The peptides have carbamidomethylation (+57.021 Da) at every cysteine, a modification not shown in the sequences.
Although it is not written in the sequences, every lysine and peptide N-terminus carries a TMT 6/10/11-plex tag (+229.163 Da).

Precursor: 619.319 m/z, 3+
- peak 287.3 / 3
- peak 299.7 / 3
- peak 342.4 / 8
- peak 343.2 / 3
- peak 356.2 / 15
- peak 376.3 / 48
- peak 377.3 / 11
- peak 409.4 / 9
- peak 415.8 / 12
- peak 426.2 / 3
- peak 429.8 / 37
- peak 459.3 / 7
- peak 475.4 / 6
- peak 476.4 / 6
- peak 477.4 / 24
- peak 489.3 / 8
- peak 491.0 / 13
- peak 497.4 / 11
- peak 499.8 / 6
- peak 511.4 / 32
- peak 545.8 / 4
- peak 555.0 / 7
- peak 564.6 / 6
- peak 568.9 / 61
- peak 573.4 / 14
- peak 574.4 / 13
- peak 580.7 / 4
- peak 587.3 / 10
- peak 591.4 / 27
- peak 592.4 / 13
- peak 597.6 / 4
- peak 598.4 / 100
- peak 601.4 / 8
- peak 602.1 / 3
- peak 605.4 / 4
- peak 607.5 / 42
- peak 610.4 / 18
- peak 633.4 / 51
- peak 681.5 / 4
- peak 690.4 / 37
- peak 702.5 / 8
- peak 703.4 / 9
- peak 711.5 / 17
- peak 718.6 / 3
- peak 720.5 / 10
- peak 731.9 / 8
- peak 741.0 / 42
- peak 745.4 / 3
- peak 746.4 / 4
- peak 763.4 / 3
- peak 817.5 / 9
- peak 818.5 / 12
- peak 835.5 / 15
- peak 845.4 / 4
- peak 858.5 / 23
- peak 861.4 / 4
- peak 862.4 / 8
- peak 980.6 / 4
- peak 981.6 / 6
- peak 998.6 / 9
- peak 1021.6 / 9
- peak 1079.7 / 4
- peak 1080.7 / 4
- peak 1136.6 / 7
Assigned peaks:
376.3 y1+ +K
477.4 y2+ +T
591.4 y3+ +N
720.5 y4+ +E
835.5 y5+ +D
998.6 y6+ +Y
499.8 y6++
573.4 y7++ +F
745.4 y10++ +ACI
598.4 b3+ +HAC
299.7 b3++
711.5 b4+ +I
356.2 b4++
858.5 b5+ +F
429.8 b5++
1021.6 b6+ +Y
511.4 b6++
1136.6 b7+ +D
568.9 b7++
633.4 b8++ +E
690.4 b9++ +N
741.0 b10++ +T
459.3 y2-H2O+
702.5 y4-H2O+
703.4 y4-NH3+
817.5 y5-H2O+
818.5 y5-NH3+
409.4 y5-H2O++
981.6 y6-NH3+
491.0 y6-H2O++
681.5 b9-H2O++
731.9 b10-H2O++
377.3 y1+ isotope
592.4 y3+ isotope
Proposed peptides: {"HACIFYDENTK": "confident, 99%"}
Modifications: only the fixed ones
Formula: C77[13C]8H128N18[15N]2O24S
Calculated mass: 1854.9340 Da
Cleavages seen: 9 of 10
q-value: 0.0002
Source protein: PHD finger protein 12 (PHF12, Q96QT6)
Position in protein: 840-850
Precursor neutral mass: 1854.935 Da
Stretches of unproven order: A2-C3

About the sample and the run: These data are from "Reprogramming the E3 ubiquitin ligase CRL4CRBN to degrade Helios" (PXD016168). Organism(s): Homo sapiens. The sample: run type: fraction series; strain: Jurkat; material: cells; health: T-cell acute lymphoblastic leukemia cell line; time: 4 hours; tmt channels: vehicle (DMSO) x3, ALV1 1 µM, ALV2 1 µM; fraction: 18. Digestion enzyme: trypsin. Peptides were fragmented with CID and the spectra were recorded on Orbitrap Fusion Lumos. Fragments were measured at unit resolution, so match them within 0.5 m/z.